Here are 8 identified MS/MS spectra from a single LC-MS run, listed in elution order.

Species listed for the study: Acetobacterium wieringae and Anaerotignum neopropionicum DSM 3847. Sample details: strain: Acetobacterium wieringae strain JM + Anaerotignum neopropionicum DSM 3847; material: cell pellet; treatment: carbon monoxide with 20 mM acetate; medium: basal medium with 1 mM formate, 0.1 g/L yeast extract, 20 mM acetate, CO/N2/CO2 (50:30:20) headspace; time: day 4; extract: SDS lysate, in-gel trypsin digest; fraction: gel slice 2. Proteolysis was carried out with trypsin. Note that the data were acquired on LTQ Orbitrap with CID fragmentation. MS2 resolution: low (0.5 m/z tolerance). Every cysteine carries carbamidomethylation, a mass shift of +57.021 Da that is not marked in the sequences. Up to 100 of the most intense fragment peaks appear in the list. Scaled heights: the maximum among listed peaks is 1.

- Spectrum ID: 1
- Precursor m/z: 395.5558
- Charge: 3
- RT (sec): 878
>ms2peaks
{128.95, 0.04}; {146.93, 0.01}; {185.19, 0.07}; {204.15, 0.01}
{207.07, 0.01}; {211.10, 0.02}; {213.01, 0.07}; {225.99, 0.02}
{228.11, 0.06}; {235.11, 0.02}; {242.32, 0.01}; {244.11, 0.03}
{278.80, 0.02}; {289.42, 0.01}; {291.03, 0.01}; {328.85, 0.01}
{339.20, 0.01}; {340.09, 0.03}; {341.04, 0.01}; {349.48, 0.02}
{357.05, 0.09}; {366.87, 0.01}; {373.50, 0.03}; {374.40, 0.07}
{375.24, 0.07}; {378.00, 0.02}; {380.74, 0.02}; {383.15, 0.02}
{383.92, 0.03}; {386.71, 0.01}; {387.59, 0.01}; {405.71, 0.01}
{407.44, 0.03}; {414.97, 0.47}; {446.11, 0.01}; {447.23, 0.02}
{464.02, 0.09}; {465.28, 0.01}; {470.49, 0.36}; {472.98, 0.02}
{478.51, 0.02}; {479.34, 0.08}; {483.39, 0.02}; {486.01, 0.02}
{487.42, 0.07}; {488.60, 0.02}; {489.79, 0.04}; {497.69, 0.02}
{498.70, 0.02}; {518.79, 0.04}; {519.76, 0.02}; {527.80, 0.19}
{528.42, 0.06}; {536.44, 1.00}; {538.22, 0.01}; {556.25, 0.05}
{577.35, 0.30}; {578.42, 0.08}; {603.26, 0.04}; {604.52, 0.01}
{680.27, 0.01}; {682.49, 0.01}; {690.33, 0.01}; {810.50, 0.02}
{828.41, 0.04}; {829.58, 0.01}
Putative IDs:
1. INEPKDIVEK, 99%
Modified residues: none | Error: +0.6 ppm | Cleavages seen: 4 of 9 | Source protein: 4-hydroxy-3-methylbut-2-enyl diphosphate reductase (ispH, A0A1F2PHE8) | Residues: 551-560 | Organism: Acetobacterium wieringae
Matched peaks: y5 (603.26), y7 (828.41), y7^2+ (414.97), y8^2+ (479.34), y9^2+ (536.44), b2 (228.11), y7 13C (829.58)

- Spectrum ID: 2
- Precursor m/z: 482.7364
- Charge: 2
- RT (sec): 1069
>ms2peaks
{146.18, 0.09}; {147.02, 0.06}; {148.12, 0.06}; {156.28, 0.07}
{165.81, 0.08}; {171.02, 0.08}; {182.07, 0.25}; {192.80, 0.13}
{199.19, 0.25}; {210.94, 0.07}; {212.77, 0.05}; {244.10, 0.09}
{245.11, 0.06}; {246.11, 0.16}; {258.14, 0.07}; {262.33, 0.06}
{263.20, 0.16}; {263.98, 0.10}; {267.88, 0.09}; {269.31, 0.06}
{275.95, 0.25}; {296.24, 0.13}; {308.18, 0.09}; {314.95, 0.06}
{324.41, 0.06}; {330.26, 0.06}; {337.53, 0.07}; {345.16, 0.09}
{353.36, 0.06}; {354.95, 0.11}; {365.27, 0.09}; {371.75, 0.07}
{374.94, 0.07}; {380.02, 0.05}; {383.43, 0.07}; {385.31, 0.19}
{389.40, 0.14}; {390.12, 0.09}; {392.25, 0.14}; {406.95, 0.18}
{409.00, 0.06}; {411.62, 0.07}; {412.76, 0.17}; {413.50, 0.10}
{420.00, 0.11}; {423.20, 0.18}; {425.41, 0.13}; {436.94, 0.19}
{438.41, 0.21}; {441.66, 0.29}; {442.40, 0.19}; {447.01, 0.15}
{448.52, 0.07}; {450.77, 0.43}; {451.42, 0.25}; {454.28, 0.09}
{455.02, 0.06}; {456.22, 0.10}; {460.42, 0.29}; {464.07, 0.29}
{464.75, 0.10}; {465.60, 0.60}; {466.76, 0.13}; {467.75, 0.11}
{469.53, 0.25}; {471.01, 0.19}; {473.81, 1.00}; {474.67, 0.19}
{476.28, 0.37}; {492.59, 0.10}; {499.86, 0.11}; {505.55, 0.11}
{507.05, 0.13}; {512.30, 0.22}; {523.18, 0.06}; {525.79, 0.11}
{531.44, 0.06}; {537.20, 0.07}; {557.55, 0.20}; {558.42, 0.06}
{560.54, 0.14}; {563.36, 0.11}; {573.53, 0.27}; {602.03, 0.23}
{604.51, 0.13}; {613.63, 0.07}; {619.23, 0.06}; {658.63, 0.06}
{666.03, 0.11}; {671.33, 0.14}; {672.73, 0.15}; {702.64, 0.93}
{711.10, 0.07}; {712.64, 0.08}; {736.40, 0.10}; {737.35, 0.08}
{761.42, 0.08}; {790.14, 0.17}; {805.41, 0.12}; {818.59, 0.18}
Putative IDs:
1. DM[+15.9949]ELALEK, 99%
Modified residues: oxidation on M2 | Error: -0.1 ppm | Cleavages seen: 5 of 7 | Source protein: Serine hydroxymethyltransferase (glyA, A0A5D0WWH9) | Residues: 390-397 | Organism: Acetobacterium wieringae
Matched peaks: y3 (389.40), y4 (460.42), y5 (573.53), y6 (702.64), b2 (263.20), b3 (392.25), b7 (818.59), b6-H2O (671.33), prec-H2O^2+ (473.81)

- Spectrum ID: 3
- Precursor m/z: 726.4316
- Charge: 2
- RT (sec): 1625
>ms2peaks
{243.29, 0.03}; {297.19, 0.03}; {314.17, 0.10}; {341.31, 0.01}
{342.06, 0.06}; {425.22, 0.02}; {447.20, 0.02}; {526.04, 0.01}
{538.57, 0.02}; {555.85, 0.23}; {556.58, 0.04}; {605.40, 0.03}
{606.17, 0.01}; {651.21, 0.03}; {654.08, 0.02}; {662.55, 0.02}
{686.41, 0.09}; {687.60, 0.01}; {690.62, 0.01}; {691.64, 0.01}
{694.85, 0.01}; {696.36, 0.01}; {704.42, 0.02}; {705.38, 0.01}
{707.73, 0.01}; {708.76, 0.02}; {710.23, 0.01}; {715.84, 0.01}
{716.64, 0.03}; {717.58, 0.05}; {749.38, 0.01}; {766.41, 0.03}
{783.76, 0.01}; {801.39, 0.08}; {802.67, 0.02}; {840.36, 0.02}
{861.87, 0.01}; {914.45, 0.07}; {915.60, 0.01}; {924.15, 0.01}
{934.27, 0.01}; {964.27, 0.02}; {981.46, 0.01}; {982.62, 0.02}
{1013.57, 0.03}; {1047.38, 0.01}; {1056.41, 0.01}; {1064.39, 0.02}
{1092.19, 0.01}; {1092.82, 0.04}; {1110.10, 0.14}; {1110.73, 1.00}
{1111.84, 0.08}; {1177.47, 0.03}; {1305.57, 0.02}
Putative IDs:
1. AGNVPVIDANILKK, 99%
Modified residues: none | Error: -1.5 ppm | Cleavages seen: 7 of 13 | Source protein: Trifunctional nucleotide phosphoesterase protein YfkN (yfkN, A0A136WB94) | Residues: 129-142 | Organism: Anaerotignum neopropionicum
Matched peaks: y6 (686.41), y7 (801.39), y8 (914.45), y9 (1013.57), y10 (1110.73), y10^2+ (555.85), y11^2+ (605.40), b4 (342.06), b7 (651.21), b8 (766.41), b12 (1177.47), a4 (314.17), prec-H2O^2+ (717.58), y6 13C (687.60), y8 13C (915.60), y10 13C (1111.84)

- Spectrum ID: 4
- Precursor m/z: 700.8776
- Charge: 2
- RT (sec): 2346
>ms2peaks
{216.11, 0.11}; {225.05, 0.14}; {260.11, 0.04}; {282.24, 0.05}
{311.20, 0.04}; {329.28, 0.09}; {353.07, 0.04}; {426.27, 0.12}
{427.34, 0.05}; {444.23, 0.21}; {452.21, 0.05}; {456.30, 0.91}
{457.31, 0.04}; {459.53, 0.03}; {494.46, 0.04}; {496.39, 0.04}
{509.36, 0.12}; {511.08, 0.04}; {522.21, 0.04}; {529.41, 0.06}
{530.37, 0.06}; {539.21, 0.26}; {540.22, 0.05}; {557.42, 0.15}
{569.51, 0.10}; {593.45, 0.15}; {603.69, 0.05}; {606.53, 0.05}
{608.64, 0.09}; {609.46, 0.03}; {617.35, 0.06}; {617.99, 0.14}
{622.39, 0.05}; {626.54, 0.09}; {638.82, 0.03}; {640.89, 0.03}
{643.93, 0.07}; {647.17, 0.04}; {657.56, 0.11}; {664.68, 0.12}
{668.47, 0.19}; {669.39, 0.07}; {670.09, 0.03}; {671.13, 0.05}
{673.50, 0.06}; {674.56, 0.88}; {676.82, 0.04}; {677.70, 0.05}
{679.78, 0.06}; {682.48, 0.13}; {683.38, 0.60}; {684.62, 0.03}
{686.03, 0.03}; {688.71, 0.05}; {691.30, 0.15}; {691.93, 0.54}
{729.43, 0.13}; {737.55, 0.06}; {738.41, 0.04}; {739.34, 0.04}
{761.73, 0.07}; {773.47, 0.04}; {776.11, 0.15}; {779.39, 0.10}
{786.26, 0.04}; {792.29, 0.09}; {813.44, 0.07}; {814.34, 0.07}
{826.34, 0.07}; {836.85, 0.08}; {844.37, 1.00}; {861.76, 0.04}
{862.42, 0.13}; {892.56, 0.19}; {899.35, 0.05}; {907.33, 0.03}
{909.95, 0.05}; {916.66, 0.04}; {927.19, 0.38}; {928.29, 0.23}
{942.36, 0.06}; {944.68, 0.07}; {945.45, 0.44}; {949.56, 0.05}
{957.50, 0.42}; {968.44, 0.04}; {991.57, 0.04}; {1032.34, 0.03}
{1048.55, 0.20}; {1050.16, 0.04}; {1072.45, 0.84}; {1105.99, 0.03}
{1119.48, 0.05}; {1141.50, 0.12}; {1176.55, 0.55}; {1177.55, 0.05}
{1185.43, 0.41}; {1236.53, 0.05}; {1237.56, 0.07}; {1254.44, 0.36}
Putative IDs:
1. SHGAGVLDVLTGFK, 99%
Modified residues: none | Error: -3.8 ppm | Cleavages seen: 9 of 13
Matched peaks: y4 (452.21), y7 (779.39), y8 (892.56), y9 (991.57), y10 (1048.55), y11 (1119.48), y12 (1176.55), y13^2+ (657.56), b2 (225.05), b3 (282.24), b4 (353.07), b6 (509.36), b7 (622.39), b10 (949.56), b13 (1254.44), b13-H2O (1236.53), prec-H2O^2+ (691.93), y12 13C (1177.55)

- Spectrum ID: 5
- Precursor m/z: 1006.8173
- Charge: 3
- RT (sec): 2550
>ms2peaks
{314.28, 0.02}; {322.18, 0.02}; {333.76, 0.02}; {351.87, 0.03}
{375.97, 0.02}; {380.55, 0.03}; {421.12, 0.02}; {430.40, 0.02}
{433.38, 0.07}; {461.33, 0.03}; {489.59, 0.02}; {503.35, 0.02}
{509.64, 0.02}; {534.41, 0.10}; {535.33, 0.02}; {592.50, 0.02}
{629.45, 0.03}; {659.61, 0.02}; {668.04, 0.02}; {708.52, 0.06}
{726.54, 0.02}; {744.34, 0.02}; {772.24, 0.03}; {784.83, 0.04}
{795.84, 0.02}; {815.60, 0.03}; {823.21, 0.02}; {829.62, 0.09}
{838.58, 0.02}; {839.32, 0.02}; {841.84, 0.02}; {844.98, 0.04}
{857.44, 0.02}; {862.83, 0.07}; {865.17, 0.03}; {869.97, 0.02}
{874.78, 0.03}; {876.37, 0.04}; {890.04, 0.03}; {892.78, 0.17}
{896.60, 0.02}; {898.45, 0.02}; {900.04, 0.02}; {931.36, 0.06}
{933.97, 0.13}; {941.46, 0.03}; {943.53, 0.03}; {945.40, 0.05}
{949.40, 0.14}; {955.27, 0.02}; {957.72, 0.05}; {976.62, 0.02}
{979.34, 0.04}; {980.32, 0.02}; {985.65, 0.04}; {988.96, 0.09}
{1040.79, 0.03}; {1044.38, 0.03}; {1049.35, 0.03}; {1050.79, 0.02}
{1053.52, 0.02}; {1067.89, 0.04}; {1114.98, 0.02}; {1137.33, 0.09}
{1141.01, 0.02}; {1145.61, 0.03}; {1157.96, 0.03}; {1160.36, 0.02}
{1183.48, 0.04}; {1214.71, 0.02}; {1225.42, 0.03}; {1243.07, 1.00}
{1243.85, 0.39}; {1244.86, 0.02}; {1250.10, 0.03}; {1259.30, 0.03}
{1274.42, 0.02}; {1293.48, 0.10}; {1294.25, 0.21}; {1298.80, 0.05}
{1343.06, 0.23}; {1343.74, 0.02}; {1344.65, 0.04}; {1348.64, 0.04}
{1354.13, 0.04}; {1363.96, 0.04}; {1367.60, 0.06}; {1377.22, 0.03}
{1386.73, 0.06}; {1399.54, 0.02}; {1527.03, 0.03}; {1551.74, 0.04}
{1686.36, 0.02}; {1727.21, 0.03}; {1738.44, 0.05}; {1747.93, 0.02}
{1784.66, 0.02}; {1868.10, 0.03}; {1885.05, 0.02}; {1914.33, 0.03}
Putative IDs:
1. GYIVTPDPM[+15.9949]DPVIQAAFNDGAIHEFER, 90%
Modified residues: oxidation on M9 | Error: +2.4 ppm | Cleavages seen: 5 of 26
Matched peaks: y17^2+ (957.72), y20^2+ (1137.33), y22^2+ (1243.07), y23^2+ (1293.48), y24^2+ (1343.06), b5 (534.41), y8-NH3 (941.46), y17-NH3^2+ (949.40), b5 13C (535.33)

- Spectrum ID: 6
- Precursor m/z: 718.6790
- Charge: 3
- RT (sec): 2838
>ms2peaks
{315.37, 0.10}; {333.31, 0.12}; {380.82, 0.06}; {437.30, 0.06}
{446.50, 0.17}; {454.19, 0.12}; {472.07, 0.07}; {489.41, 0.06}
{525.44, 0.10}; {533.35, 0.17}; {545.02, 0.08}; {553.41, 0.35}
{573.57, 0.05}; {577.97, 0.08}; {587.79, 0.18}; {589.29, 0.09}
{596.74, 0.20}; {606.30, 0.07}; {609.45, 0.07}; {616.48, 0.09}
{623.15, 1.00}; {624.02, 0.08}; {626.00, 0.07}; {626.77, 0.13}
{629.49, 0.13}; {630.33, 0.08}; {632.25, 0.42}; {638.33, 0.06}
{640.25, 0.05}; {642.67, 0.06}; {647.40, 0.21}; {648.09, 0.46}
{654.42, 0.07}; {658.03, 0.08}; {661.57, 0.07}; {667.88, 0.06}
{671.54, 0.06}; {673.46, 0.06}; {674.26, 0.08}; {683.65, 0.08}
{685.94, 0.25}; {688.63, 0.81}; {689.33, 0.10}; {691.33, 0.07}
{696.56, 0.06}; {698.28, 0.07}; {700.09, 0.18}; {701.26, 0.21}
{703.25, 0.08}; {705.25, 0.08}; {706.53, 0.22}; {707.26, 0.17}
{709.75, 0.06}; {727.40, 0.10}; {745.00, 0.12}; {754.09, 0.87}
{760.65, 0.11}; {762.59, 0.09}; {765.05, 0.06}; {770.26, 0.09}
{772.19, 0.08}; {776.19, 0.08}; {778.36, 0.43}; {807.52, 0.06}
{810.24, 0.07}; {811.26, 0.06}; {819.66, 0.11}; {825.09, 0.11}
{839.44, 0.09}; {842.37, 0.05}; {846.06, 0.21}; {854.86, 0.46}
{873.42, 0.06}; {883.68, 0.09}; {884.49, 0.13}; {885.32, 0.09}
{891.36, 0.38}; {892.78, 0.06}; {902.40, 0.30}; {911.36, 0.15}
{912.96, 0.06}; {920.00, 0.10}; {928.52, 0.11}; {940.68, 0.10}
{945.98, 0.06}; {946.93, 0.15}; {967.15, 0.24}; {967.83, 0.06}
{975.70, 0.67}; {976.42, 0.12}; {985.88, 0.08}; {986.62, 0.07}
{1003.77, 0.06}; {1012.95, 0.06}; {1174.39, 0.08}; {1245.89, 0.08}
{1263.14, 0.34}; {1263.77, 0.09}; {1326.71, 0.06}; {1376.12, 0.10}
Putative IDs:
1. LGAGAFVCGEETALMNSIEGK, 99%
Modified residues: only the fixed ones | Error: +0.9 ppm | Cleavages seen: 11 of 20
Matched peaks: y3 (333.31), y5 (533.35), y6 (647.40), y7 (778.36), y8 (891.36), y12^2+ (661.57), y14^2+ (770.26), y15^2+ (819.66), y17^2+ (928.52), b7 (616.48), b13 (1263.77), b13^2+ (632.25), b14^2+ (688.63), b15^2+ (754.09), b17^2+ (854.86), b18^2+ (911.36), b19^2+ (975.70), y8-H2O (873.42), b13-H2O^2+ (623.15), b17-H2O^2+ (846.06), b18-H2O^2+ (902.40), b19-H2O^2+ (967.15), y8^2+ or y4 (446.50), b12-H2O^2+ or y11-H2O^2+ (587.79), b12^2+ or y11^2+ (596.74)

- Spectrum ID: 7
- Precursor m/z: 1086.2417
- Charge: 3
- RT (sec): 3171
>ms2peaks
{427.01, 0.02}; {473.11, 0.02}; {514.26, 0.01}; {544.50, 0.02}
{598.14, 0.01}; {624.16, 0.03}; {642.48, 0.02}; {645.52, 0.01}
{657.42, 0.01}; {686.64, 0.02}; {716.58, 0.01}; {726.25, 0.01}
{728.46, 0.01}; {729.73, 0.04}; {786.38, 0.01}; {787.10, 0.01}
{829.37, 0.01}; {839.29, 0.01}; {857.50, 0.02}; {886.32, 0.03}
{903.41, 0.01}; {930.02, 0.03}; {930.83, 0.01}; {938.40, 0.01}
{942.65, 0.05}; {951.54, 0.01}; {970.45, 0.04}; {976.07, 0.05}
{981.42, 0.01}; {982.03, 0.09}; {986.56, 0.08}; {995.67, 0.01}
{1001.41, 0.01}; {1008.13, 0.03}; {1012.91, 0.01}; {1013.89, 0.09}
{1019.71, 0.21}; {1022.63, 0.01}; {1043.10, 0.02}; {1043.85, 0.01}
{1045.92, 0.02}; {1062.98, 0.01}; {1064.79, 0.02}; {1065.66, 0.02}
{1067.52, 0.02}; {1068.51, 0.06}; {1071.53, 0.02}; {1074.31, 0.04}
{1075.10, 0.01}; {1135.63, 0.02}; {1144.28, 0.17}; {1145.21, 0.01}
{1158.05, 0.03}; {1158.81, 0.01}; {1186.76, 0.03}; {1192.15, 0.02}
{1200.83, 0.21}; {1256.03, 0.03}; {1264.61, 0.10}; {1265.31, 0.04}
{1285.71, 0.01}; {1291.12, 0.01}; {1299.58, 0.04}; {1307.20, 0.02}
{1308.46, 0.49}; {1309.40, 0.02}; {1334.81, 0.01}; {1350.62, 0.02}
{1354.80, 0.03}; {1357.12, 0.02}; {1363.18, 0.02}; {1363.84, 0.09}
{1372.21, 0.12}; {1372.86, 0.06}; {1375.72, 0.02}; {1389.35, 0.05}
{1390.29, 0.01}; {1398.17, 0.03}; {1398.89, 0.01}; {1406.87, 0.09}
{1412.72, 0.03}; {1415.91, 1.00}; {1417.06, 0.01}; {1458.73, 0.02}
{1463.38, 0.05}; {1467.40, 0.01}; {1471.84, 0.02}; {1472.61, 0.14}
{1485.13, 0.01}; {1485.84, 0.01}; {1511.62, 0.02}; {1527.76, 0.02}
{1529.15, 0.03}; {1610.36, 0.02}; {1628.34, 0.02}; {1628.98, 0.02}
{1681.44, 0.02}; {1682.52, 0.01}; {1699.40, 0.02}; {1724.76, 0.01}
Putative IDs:
1. AEILSQSQIDSLLSSLISGKDEPEASSPVAGK, 90%
Modified residues: none | Error: +9.5 ppm | Cleavages seen: 14 of 31 | Source protein: Flagellar motor switch protein FliM (FXB42_08620, A0A5D0WP13) | Residues: 2-33 | Organism: Acetobacterium wieringae
Matched peaks: y10 (942.65), y11 (1071.53), y12 (1186.76), y15 (1458.73), y19^2+ (930.02), y20^2+ (986.56), y23^2+ (1144.28), y24^2+ (1200.83), y25^2+ (1264.61), y26^2+ (1308.46), y27^2+ (1372.21), y28^2+ (1415.91), y29^2+ (1472.61), y29^3+ (982.03), y30^2+ (1529.15), y30^3+ (1019.71), b8 (857.50), b9 (970.45), y14-NH3 (1354.80), y28-H2O^2+ (1406.87), y29-H2O^2+ (1463.38), y30-H2O^3+ (1013.89)

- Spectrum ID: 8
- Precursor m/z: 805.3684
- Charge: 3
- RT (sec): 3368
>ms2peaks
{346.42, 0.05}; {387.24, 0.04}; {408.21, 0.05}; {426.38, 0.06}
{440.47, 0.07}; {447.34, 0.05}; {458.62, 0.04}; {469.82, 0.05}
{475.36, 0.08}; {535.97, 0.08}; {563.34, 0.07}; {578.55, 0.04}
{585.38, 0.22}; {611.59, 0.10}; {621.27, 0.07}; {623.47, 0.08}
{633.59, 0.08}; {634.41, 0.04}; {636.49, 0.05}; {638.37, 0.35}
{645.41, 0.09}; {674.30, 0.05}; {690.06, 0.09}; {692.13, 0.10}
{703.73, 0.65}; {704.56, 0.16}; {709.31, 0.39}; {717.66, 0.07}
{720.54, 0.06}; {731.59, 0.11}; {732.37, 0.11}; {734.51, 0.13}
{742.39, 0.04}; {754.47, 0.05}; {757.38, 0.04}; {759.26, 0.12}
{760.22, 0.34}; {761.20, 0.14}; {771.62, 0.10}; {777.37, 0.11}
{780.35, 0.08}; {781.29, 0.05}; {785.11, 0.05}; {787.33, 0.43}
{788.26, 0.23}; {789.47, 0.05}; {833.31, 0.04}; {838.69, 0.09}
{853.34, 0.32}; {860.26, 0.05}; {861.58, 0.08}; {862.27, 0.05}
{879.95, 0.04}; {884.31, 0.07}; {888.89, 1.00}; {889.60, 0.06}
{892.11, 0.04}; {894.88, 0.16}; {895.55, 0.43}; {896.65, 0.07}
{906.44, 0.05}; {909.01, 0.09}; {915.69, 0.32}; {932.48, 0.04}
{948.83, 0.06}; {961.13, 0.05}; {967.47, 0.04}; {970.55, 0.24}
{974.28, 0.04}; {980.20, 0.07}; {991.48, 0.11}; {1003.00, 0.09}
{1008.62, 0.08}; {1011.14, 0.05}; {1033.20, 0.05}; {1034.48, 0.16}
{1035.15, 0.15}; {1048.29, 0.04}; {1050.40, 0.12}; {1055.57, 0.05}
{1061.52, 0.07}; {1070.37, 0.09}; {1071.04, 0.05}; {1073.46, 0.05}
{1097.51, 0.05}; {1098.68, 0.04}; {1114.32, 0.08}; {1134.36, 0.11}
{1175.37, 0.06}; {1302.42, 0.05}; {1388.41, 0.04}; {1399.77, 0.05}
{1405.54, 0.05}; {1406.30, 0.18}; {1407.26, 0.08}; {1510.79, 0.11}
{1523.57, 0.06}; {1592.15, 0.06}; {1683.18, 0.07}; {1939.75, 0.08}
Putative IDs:
1. DGELGIFNDMENAIDAAYEAQK, 99%
Modified residues: none | Error: +3.7 ppm | Cleavages seen: 12 of 21 | Source protein: Aldehyde dehydrogenase EutE (sucD, A0A1F2PGT7) | Residues: 31-52 | Organism: Acetobacterium wieringae
Matched peaks: y4 (475.36), y5 (638.37), y6 (709.31), y7 (780.35), y8 (895.55), y9 (1008.62), y14^2+ (785.11), y16^2+ (915.69), b6 (585.38), b11^2+ (611.59), b13^2+ (703.73), b14^2+ (760.22), b16^2+ (853.34), b17^2+ (888.89), b18 (1939.75), b18^2+ (970.55), b19^2+ (1035.15), b20^2+ (1070.37), b21^2+ (1134.36), y5-NH3 (621.27), b17-H2O^2+ (879.95), a4 (387.24), y9-NH3 or y18-H2O^2+ (991.48), y8 13C (896.65)